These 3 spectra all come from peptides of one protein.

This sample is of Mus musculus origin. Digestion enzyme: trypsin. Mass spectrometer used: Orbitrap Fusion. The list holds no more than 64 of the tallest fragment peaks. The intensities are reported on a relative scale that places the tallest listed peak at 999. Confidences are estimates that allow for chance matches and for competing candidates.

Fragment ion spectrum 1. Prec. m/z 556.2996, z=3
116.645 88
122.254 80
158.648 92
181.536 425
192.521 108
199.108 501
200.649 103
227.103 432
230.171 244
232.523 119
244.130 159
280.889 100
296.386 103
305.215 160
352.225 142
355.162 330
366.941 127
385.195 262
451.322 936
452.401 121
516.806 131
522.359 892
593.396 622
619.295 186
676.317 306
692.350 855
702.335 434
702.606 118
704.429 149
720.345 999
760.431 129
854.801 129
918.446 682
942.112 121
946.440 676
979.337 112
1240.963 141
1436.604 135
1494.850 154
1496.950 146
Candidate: NNRFSTPEQAAK(+304.21)
Assignment confidence: very high, 99%
Not ruled out: none
Marked peaks: 199.11 -> int TP, 227.10 -> int PE, 305.22 -> intact tag, 355.16 -> int PEQ, 385.20 -> b3, 451.32 -> y1, 522.36 -> y2, 593.40 -> y3, 619.30 -> b5, 692.35 -> a6, 702.34 -> b6-H2O, 704.43 -> y4-NH3, 720.35 -> b6, 918.45 -> a8, 946.44 -> b8

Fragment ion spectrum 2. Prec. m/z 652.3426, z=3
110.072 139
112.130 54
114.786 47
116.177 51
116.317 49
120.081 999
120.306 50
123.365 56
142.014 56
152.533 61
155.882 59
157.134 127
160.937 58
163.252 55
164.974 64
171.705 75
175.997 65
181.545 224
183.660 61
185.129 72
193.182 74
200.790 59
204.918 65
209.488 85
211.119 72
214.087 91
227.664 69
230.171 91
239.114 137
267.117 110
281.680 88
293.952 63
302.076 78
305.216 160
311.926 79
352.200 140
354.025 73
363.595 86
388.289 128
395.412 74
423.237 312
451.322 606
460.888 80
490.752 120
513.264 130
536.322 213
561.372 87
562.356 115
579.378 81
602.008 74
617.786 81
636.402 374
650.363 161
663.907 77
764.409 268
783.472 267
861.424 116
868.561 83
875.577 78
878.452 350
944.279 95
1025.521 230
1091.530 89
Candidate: AITHLNNNFM(+15.99)FGQK(+304.21)
Assignment confidence: very high, 99%
Not ruled out: none
Marked peaks: 110.07 -> immonium H, 120.08 -> immonium F, 157.13 -> a2, 185.13 -> b2, 211.12 -> int TH-CO, 239.11 -> int TH, 281.68 -> y2-NH3²⁺, 305.22 -> intact tag, 352.20 -> int ITH, 423.24 -> b4, 451.32 -> y1, 513.26 -> b9²⁺, 536.32 -> b5, 561.37 -> y2-H2O, 562.36 -> y2-NH3, 579.38 -> y2, 636.40 -> y3, 650.36 -> b6, 764.41 -> b7, 783.47 -> y4, 861.42 -> b8-NH3, 878.45 -> b8, 1025.52 -> b9

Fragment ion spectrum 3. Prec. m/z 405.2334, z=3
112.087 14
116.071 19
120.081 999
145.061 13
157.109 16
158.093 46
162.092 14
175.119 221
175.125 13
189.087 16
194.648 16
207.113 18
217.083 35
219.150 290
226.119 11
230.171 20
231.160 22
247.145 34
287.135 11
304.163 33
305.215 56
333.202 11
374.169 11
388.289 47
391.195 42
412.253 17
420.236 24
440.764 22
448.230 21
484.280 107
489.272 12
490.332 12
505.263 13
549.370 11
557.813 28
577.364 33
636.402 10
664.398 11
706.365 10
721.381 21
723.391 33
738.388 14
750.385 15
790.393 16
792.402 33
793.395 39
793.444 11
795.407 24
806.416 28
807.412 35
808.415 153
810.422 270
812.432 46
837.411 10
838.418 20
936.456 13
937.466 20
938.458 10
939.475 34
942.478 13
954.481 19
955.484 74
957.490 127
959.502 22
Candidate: VFSGK(+304.21)SER
Assignment confidence: very high, 99%
Not ruled out: none
Marked peaks: 112.09 -> immonium R-NH3, 120.08 -> immonium F, 145.06 -> int SG, 157.11 -> y1-H2O, 158.09 -> y1-NH3, 175.12 -> y1, 189.09 -> int SE-CO, 217.08 -> int SE, 219.15 -> a2, 247.15 -> b2, 287.14 -> y2-NH3, 304.16 -> y2, 305.22 -> intact tag, 374.17 -> y3-NH3, 391.20 -> b4, 412.25 -> b5²⁺, 440.76 -> y5²⁺, 484.28 -> y6²⁺, 490.33 -> int GK(+304.21), 557.81 -> y7²⁺, 577.36 -> int SGK(+304.21), 664.40 -> int SGK(+304.21)S

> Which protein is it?
Heterogeneous nuclear ribonucleoprotein L (Hnrnpl, Q8R081).

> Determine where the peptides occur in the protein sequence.
AITHLNNNFMFGQK (432-445), NNRFSTPEQAAK (479-490), VFSGKSER (531-538).

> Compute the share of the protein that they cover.
6%, that is 34 of 586 residues.